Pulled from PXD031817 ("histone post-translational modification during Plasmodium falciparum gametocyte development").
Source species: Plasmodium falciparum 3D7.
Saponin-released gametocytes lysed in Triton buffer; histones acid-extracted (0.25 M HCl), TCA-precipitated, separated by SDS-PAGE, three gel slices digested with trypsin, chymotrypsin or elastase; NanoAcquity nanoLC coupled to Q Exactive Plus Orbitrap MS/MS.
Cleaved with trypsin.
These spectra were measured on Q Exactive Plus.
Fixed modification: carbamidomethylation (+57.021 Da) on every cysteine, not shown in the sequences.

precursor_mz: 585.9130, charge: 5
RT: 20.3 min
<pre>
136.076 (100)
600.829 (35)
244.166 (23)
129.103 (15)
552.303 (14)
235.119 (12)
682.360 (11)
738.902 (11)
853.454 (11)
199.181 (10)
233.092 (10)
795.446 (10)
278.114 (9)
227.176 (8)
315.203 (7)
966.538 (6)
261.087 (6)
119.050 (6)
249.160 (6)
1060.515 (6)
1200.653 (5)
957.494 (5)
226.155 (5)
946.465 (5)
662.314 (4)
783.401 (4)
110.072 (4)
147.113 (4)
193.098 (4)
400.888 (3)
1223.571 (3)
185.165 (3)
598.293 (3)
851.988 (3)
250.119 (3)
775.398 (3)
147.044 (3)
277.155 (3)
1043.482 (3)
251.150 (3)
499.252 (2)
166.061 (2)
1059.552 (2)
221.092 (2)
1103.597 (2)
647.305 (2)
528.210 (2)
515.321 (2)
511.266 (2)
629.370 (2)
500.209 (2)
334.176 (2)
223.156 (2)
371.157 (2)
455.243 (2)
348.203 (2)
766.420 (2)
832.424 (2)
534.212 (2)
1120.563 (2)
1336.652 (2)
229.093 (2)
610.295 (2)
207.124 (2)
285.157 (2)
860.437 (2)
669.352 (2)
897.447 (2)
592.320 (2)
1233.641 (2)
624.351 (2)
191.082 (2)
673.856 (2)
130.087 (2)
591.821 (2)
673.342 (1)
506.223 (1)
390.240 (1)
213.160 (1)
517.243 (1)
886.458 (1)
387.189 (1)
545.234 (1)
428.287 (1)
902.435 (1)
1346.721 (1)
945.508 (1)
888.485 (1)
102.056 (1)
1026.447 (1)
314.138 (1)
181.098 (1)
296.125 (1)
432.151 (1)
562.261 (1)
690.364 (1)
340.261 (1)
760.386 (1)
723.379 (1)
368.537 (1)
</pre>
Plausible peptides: {"YNNGLKPSEGYLLIYPHISHNSIAPK": "99%"}
Chemical formula: C135H205N35O38; Matched intensity: 80%; Cleavages seen: 18 of 25; Protein's organism: Plasmodium falciparum; Precursor neutral mass: 2924.529 Da; Residues whose order the peaks leave open: Y1-N2, N3-L5, P7-G10, H20-N21
Peak annotations:
102.06: E immonium
110.07: H immonium
129.10: y1-H2O
130.09: y1-NH3
136.08: Y immonium
147.11: y1
193.10: internal GY-CO
199.18: internal LL-CO
207.12: internal PH-CO
221.09: internal GY
223.16: internal HI-CO
226.16: y2-H2O
227.18: internal LL
229.09: internal NN
235.12: internal PH
244.17: y2
249.16: y5-H2O^2+
250.12: a2
251.15: internal HI
261.09: b2-NH3
277.16: internal YL
278.11: b2
285.16: y8^3+
296.13: internal PSE-H2O
314.14: internal PSE
315.20: y3
334.18: internal GYL
340.26: internal LLI
348.20: internal PHI
368.54: y10^3+
371.16: internal PSEG
390.24: internal YLL
400.89: y11^3+
428.29: y4
432.15: b4-NH3
455.24: y12^3+
511.27: internal IYPH
515.32: y5
545.23: b5-NH3
552.30: y10^2+
562.26: b5
591.82: y11-H2O^2+
592.32: y11-NH3^2+
600.83: y11^2+
647.31: internal PSEGYL
682.36: y12^2+
690.36: b6
738.90: y13^2+
766.42: y7
795.45: y14^2+
851.99: y15^2+
853.45: y8
966.54: y9
1043.48: b10-NH3
1060.52: b10
1103.60: y10
1200.65: y11
1223.57: b11
1336.65: b12